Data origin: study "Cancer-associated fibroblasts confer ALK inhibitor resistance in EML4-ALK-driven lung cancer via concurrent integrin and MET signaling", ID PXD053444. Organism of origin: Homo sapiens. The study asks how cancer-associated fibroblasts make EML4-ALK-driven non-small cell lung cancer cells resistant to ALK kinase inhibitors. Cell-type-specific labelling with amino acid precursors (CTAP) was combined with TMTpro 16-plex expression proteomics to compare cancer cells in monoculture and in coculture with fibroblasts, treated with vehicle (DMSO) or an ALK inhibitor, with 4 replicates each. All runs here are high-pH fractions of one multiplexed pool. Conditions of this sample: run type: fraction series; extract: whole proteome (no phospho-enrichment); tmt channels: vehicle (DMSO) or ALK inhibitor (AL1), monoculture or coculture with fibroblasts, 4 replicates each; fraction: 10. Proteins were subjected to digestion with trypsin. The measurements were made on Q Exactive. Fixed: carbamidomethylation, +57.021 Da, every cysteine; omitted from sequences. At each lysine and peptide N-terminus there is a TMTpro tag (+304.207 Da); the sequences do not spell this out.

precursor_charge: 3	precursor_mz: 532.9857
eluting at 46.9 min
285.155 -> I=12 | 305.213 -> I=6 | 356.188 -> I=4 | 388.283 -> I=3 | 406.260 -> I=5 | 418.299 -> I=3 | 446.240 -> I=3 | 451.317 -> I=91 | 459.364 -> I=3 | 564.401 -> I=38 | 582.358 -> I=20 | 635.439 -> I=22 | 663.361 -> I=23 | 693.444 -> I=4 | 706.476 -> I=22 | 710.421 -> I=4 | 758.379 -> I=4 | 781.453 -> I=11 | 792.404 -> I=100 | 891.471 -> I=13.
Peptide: TQEEVAALK 99%
Modifications: only the fixed ones | Elemental formula: C58[13C]14H123N13[15N]4O22 | Calculated mass: 1595.9380 Da | Precursor mass error: -1.7 ppm | Intensity explained: 82% | Bonds covered: 7 of 8 | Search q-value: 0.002 | From protein: ELKS/Rab6-interacting/CAST family member 1 (ERC1, Q8IUD2) | Protein's organism: Homo sapiens | Observed mass: 1595.935 Da
Labelled peaks: 305.213 (intact tag), 406.260 (b1), 451.317 (y1), 564.401 (y2), 635.439 (y3), 663.361 (b3), 706.476 (y4), 792.404 (b4), 891.471 (b5)